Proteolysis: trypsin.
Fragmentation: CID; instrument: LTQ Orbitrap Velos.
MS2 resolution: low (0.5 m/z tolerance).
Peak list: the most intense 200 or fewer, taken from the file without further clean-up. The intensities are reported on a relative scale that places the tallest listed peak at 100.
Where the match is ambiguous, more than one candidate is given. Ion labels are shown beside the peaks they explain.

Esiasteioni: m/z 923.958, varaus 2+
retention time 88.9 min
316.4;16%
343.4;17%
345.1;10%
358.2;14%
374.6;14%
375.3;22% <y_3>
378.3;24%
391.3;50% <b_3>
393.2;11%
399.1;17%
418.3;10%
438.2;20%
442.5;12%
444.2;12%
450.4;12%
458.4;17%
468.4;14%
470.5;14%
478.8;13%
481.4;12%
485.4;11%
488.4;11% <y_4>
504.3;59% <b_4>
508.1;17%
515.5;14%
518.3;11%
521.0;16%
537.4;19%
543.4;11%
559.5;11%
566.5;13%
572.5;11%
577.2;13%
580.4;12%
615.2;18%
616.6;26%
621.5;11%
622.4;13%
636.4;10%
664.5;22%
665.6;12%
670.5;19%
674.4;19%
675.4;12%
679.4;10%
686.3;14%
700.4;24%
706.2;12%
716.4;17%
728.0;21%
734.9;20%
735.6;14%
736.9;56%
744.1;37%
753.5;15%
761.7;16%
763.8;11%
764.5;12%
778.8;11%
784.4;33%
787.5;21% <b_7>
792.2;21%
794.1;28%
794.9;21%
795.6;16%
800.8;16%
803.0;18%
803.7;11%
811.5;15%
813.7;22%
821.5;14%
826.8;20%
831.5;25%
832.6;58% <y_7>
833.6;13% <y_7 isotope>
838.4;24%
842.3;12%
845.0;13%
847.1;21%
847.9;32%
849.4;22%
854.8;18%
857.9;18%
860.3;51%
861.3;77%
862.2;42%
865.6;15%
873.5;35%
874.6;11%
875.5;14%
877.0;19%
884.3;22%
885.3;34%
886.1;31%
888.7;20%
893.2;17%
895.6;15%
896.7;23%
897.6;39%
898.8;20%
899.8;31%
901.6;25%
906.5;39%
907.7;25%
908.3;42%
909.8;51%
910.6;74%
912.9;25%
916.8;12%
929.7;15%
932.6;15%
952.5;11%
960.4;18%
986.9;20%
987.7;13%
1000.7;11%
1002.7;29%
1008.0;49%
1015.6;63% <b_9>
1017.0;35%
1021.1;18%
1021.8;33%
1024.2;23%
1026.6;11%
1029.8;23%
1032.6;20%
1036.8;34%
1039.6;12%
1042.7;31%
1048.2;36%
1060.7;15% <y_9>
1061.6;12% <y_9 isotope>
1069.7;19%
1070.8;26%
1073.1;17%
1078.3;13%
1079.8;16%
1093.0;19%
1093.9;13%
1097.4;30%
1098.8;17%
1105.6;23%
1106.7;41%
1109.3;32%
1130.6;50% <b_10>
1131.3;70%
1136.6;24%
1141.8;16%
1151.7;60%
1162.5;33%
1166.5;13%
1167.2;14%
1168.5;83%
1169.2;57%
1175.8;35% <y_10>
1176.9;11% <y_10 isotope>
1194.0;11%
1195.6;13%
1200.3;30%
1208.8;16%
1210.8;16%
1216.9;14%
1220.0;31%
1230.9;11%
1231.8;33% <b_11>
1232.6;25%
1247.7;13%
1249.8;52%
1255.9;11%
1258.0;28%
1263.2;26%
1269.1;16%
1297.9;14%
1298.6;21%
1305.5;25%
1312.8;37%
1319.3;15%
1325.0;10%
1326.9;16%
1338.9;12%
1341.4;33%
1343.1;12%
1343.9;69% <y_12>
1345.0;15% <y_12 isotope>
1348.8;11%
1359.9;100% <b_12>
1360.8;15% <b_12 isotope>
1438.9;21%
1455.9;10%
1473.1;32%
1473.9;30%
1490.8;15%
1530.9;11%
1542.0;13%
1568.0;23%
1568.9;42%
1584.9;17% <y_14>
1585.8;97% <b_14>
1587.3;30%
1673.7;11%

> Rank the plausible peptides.
YVQLPADEVDTQLLQD
P(correct): 0.99
Runners-up: nothing close

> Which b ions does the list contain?
b3, b4, b7, b9, b10, b11, b12 and b14.

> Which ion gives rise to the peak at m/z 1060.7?
For m/z 1060.7, the assignment is y_9: the last 9 residues (EVDTQLLQD), charge 1+.